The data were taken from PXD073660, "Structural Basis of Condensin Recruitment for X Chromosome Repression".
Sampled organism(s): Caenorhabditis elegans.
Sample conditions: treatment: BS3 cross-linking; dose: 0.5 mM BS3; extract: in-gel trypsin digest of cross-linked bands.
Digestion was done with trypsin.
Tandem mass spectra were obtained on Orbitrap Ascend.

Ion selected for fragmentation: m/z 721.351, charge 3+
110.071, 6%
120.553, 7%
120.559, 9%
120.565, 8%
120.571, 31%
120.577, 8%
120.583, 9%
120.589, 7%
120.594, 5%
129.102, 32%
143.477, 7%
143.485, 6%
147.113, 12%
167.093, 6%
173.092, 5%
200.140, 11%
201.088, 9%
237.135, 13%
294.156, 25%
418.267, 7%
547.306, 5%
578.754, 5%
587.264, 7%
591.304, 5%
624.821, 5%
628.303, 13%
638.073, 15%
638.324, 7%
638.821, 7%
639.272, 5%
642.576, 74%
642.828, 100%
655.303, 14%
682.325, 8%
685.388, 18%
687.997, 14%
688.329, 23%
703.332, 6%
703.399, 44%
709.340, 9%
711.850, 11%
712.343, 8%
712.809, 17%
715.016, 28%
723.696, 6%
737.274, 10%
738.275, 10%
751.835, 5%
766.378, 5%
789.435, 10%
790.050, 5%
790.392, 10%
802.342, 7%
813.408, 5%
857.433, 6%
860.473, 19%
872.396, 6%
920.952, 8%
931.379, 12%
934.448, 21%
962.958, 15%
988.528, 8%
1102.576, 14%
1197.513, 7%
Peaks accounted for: 147.113 [y1 +K], 418.267 [y4 +ATV], 547.306 [y5 +E], 789.435 [y7 +EI], 860.473 [y8 +A], 988.528 [y9 +Q], 1102.576 [y10 +N], 688.329 [y17^3+], 237.135 [b2 +VH], 129.102 [y1-H2O], 578.754 [b9-H2O^2+], 110.071 [imm H]
Peptide matches: {"VHSEEYEK[Carboxymethyl]NQAEIEATVK": "very low, 35%"}